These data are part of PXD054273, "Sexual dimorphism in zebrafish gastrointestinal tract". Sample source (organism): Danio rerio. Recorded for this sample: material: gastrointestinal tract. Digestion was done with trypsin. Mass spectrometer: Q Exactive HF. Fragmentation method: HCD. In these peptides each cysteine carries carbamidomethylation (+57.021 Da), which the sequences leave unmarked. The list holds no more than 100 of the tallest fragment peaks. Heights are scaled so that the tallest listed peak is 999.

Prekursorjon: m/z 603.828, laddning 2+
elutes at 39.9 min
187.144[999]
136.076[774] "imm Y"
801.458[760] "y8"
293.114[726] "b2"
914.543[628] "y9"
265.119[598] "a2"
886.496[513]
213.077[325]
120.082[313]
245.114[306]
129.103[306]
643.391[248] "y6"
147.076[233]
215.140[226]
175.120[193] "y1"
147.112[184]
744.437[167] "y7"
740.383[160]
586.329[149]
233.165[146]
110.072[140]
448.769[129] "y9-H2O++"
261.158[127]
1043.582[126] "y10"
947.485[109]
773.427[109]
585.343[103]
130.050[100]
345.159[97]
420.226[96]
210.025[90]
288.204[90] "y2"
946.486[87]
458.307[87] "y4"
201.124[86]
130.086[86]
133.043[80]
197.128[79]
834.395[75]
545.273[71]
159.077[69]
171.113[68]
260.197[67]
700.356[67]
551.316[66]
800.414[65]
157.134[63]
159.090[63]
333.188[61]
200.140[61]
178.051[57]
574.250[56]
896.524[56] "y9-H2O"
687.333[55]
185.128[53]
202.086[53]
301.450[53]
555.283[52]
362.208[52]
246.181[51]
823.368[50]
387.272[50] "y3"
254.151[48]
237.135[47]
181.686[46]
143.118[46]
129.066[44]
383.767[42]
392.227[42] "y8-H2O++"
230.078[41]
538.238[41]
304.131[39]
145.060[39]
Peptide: YELGTGQAVLR
Posterior probability: 99%
PTMs: none | Formula: C53H87N15O17 | Calculated monoisotopic mass: 1205.6404 Da | Matched intensity: 40% | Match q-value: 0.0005 | Residues whose order the peaks leave open: G6-Q7